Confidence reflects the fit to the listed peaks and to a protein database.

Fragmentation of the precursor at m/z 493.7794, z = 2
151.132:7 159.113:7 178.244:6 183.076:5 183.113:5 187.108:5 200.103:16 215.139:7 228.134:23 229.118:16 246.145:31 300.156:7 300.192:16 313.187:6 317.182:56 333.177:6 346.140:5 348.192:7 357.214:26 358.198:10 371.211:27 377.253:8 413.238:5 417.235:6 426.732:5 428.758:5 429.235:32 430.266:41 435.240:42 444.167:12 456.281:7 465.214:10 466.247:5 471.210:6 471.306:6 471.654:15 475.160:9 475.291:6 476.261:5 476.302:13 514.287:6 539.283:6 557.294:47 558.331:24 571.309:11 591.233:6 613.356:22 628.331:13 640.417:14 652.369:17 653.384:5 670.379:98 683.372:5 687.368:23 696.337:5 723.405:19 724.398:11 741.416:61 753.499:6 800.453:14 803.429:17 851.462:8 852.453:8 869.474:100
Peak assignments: 869.474: b8, 670.379: b6, 741.416: b7, 317.182: y3, 557.294: b5, 430.266: y4, 429.235: b4, 246.145: y2, 558.331: y5, 687.368: y6, 228.134: y2-H2O, 723.405: b7-H2O, 652.369: b6-H2O, 200.103: int. AQ, 300.192: b3, 229.118: y2-NH3, 800.453: y7, 851.462: b8-H2O, 852.453: b8-NH3, 159.113: a2, 300.156: y3-NH3, 539.283: b5-H2O, 313.187: int. QLA, 187.108: b2, 413.238: y4-NH3
Leading candidate: SVIEQLAQV (99%)
Calculated monoisotopic mass: 985.5444 Da
Explained intensity: 64%
Backbone bonds with an ion: 7 of 8
Organism: Homo sapiens
Neutral mass: 985.544 Da
Order taken from the database: S1-V2

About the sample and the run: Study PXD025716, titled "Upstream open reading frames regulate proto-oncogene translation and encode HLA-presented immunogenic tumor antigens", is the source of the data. Species sampled: Homo sapiens. Experimental condition: material: CD34-enriched hematopoietic progenitor cells from mobilized blood; clinical group: benign (no hematological malignancy); extract: HLA class I peptides (W6/32 immunoaffinity); method: nano-LC-MS/MS, Orbitrap Fusion Lumos, CID, positive. Sample preparation did not include digestion with a protease. The fragmentation method was CID.